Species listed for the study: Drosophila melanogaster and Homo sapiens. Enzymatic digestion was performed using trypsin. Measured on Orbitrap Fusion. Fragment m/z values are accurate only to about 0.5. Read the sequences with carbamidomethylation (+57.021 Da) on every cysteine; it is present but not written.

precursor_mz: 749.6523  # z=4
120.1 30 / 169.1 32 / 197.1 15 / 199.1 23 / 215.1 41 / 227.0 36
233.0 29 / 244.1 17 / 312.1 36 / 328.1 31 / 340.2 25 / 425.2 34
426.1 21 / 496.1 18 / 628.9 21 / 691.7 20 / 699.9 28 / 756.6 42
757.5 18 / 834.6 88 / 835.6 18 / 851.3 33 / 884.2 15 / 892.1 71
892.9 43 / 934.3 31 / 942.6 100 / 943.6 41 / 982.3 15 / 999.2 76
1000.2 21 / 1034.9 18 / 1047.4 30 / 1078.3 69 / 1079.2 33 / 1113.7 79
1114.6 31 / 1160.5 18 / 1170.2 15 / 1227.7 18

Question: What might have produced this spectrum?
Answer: {"MTLPVDIASALTDGVILCHLANYVRPR": "99%"}

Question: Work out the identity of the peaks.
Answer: b2-H2O+ or y3++ (215.1); b2+ (233.0); b3-H2O+ (328.1); b4-H2O+ (425.2); y16+++ (628.9); y11++ (699.9); y12++ (756.6); y14++ (834.6); y24+++ (884.2); y15++ (892.1); y16++ (942.6); y17++ (999.2); y18++ (1034.9); y19++ (1078.3); y20++ (1113.7); y21++ (1170.2); y22++ (1227.7)

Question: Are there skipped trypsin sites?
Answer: Missed cleavages: none.

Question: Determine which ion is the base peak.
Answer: The ion y16++ accounts for m/z 942.6: the last 16 residues (TDGVILCHLANYVRPR), charge 2+.